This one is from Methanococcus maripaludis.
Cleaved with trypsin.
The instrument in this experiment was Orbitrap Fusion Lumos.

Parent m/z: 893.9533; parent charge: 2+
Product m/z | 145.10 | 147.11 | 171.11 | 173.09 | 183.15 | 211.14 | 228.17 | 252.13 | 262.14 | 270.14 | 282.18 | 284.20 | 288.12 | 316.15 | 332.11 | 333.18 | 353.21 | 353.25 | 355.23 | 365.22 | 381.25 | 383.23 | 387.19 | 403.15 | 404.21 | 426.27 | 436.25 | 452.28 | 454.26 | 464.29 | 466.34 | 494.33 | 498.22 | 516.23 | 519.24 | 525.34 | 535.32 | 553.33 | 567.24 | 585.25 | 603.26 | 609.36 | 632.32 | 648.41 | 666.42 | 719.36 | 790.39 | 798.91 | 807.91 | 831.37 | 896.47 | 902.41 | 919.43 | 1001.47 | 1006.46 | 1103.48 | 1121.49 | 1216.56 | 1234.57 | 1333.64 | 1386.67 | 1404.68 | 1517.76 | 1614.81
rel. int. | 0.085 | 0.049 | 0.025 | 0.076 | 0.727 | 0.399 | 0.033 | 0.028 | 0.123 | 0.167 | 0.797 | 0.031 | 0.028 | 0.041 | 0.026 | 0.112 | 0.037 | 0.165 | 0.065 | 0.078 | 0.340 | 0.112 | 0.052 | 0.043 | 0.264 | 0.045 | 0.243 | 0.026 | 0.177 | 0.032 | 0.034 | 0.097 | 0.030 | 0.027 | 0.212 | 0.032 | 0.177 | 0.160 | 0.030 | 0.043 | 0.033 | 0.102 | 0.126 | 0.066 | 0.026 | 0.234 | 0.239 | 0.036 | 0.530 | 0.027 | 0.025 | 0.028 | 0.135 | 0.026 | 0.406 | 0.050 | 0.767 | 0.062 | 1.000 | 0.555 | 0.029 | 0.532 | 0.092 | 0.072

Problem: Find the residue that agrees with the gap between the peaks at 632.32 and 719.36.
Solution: Gap: 87.04 | Match: serine (S) | Residue mass: 87.03

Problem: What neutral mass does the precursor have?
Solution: Using (m/z − 1.00728) × 2, the mass is 1785.892 Da.

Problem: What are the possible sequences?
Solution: TAPIAVLDSEASLDAADK, near certain, 99%

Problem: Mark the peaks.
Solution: 145.10 = a2, 147.11 = y1, 171.11 = int(AV), 173.09 = b2, 183.15 = int(PI-CO), 211.14 = int(PI), 252.13 = b3-H2O, 262.14 = y2, 270.14 = b3, 282.18 = int(API), 284.20 = int(IAV), 288.12 = int(SEA), 316.15 = y3-NH3, 332.11 = int(DSE), 333.18 = y3, 353.21 = int(APIA), 355.23 = a4, 365.22 = b4-H2O, 381.25 = int(PIAV), 383.23 = b4, 387.19 = y4-NH3, 403.15 = int(DSEA), 404.21 = y4, 426.27 = a5, 436.25 = b5-H2O, 454.26 = b5, 494.33 = int(PIAVL), 519.24 = y5, 525.34 = a6, 535.32 = b6-H2O, 553.33 = b6, 609.36 = int(PIAVLD), 632.32 = y6, 648.41 = b7-H2O, 666.42 = b7, 719.36 = y7, 790.39 = y8, 798.91 = y16-H2O 2+, 807.91 = y16 2+, 902.41 = y9-NH3, 919.43 = y9, 1006.46 = y10, 1103.48 = y11-H2O, 1121.49 = y11, 1216.56 = y12-H2O, 1234.57 = y12, 1333.64 = y13, 1386.67 = y14-H2O, 1404.68 = y14, 1517.76 = y15, 1614.81 = y16

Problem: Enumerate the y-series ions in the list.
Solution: y1, y2, y3, y4, y5, y6, y7, y8, y9, y10, y11, y12, y13, y14, y15 and y16.